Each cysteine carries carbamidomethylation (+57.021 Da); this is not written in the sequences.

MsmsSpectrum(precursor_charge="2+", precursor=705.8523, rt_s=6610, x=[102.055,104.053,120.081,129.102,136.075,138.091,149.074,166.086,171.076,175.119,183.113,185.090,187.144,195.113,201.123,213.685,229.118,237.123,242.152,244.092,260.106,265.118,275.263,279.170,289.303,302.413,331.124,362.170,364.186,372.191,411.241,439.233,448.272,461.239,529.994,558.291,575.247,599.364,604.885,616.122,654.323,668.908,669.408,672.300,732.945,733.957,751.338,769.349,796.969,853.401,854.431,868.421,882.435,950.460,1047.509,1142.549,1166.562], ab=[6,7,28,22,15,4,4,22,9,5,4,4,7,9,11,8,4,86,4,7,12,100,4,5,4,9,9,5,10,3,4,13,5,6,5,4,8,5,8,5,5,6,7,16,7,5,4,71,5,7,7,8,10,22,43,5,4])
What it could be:
  TYVPPPFSQDLF - 99%
Formula: C69H95N13O19
Mass error: +2.4 ppm
Bonds covered: 6 of 11
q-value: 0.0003
Observed mass: 1409.690 Da
Cleavage: one end was not made by the enzyme
Ion assignments: 120.08 imm. F | 136.08 imm. Y | 166.09 y1 | 195.11 internal-PP | 201.12 internal-DL-CO | 229.12 internal-DL | 237.12 a2 | 244.09 internal-QD | 265.12 b2 | 279.17 y2 | 331.12 internal-SQD | 364.19 b3 | 439.23 internal-PPPF | 461.24 b4 | 558.29 b5 | 575.25 internal-PFSQD | 654.32 internal-PPPFSQ | 672.30 internal-PPFSQD | 853.40 y7 | 950.46 y8 | 1047.51 y9

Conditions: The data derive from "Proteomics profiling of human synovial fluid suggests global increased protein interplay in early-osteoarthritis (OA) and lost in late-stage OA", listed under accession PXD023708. The sample was sourced from Homo sapiens. Enzymatic digestion was performed using trypsin. For these measurements the instrument was Q Exactive HF-X and fragmentation was done by HCD.